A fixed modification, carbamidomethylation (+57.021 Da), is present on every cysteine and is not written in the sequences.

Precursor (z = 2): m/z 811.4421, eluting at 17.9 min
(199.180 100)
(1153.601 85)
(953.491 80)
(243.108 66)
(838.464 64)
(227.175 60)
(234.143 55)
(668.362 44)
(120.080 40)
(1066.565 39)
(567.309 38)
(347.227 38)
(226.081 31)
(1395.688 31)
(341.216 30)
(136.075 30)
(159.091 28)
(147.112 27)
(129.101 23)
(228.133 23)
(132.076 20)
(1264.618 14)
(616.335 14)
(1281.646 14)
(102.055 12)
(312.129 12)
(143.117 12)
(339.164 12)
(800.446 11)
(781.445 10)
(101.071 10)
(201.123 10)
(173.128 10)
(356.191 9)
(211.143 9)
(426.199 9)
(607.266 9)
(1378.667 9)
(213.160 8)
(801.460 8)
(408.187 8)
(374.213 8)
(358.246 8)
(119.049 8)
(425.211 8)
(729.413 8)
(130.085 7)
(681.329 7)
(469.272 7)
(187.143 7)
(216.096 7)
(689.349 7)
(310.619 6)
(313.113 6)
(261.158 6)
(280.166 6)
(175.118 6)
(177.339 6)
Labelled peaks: 147.112 = y1 | 234.143 = y2 | 347.227 = y3 | 567.309 = y5 | 668.362 = y6 | 781.445 = y7 | 838.464 = y8 | 953.491 = y9 | 1066.565 = y10 | 1153.601 = y11 | 1281.646 = y12 | 1395.688 = y13 | 227.175 = b2 | 341.216 = b3 | 469.272 = b4 | 129.101 = y1-H2O | 130.085 = y1-NH3 | 1264.618 = y12-NH3 | 1378.667 = y13-NH3 | 689.349 = y13-H2O++ | 199.180 = a2 | 173.128 = internal SL-CO | 201.123 = internal SL | 216.096 = internal QS | 228.133 = internal LN | 243.108 = internal NQ | 356.191 = internal LNQ | 101.071 = imm Q | 136.075 = imm Y
Hits: {"ILNQSLDGLTGYLSK": 0.99}
Mods: none
Chemical formula: C72H120N18O24
Precursor mass error: -1.6 ppm
Intensity explained: 74%
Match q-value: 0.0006
Neutral mass: 1620.870 Da
Order taken from the database: G11-Y12

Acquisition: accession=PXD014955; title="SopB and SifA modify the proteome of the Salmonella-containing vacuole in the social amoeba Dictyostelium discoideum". The study covers Dictyostelium discoideum and Salmonella enterica subsp. enterica serovar Typhimurium str. 14028S. Enzyme used for proteolysis: trypsin. How were the spectra acquired? On Q Exactive, using HCD.